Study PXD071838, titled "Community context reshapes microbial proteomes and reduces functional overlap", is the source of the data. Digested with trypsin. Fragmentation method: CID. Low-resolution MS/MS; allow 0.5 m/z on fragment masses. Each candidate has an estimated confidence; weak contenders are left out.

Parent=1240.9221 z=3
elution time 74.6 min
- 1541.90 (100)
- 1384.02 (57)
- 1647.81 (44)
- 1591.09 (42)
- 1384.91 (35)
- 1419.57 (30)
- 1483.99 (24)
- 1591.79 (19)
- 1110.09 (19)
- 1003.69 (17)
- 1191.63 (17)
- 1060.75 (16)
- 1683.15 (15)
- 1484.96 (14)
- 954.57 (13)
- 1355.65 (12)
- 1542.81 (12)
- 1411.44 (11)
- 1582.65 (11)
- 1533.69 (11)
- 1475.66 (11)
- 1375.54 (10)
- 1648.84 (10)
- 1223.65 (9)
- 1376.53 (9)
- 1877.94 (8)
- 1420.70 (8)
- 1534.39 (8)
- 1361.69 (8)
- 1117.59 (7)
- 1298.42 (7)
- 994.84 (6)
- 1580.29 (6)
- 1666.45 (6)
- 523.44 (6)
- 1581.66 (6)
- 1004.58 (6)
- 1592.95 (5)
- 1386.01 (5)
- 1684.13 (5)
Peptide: IGSVALVDEAGNLTYVIKGDTEDENYNNYTATDR
Match probability: 90%
Modified residues: none
Precursor mass error: +0.2 ppm
Intensity explained: 36%
Backbone bonds with an ion: 10 of 33
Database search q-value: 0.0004
Protein match: Ig-like domain (Group 3) (SAMN02745229_03264, A0A1M6C3D4)
Precursor neutral mass: 3719.744 Da
Order not fixed by the main ion series: I1-V4, A5-L6, V7-D8, A10-N12, L13-I17, G19-E22, D23-N25, N27-R34
Assignments:
954.57: y8
1117.59: y9
1475.66: y12
1877.94: y16
1003.69: y17^2+
1298.42: y22^2+
1419.57: y25^2+
1483.99: y26^2+
1591.09: y28^2+
1683.15: y30^2+
1581.66: y28-18^2+
523.44: b6-18
1384.02: y24^2+ or b26^2+